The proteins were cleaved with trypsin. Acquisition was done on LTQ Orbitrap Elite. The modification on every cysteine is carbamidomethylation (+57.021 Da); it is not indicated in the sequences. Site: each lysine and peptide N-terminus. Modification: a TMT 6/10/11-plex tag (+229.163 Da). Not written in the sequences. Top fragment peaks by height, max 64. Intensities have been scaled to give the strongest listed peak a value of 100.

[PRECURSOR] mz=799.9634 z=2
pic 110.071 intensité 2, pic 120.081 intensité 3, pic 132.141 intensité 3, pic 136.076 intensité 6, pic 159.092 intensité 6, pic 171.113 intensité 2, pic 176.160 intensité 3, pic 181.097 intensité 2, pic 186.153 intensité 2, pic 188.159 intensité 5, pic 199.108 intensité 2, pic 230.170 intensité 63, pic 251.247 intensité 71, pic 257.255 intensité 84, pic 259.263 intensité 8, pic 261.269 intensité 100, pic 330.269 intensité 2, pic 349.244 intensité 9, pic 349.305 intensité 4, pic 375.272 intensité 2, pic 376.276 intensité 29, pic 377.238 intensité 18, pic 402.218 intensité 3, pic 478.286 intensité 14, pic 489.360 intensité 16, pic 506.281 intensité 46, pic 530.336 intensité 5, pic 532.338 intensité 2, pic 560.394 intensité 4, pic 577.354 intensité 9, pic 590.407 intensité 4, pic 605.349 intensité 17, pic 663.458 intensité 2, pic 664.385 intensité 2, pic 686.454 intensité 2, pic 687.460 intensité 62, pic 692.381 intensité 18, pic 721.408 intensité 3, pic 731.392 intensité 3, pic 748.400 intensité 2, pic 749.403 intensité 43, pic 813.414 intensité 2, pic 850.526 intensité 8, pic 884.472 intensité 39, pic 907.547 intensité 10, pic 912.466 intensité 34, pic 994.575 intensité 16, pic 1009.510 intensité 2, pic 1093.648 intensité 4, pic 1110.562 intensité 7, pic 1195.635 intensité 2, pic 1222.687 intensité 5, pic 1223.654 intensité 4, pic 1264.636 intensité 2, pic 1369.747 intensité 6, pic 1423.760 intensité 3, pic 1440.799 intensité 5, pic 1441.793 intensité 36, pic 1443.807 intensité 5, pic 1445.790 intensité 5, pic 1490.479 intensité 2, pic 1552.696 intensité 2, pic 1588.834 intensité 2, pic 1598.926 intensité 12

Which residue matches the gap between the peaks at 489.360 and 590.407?
A residue mass of 101.048, that of threonine (T), matches the observed gap of 101.047.

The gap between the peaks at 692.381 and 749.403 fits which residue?
The two peaks differ by 57.022; this matches glycine (G), residue mass 57.021.

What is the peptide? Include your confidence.
* FEVSGYPTLK [confident, 99%]

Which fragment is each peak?
* 120.081 = imm F
* 136.076 = imm Y
* 171.113 = int(PT-CO)
* 181.097 = int(PT-H2O)
* 199.108 = int(PT)
* 230.170 = intact tag
* 349.244 = a1
* 376.276 = y1
* 377.238 = b1
* 478.286 = a2
* 489.360 = y2
* 506.281 = b2
* 577.354 = a3
* 590.407 = y3
* 605.349 = b3
* 664.385 = a4
* 687.460 = y4
* 692.381 = b4
* 721.408 = a5
* 731.392 = b5-H2O
* 749.403 = b5
* 850.526 = y5
* 884.472 = a6
* 907.547 = y6
* 912.466 = b6
* 994.575 = y7
* 1009.510 = b7
* 1093.648 = y8
* 1110.562 = b8
* 1222.687 = y9
* 1223.654 = b9
* 1598.926 = precursor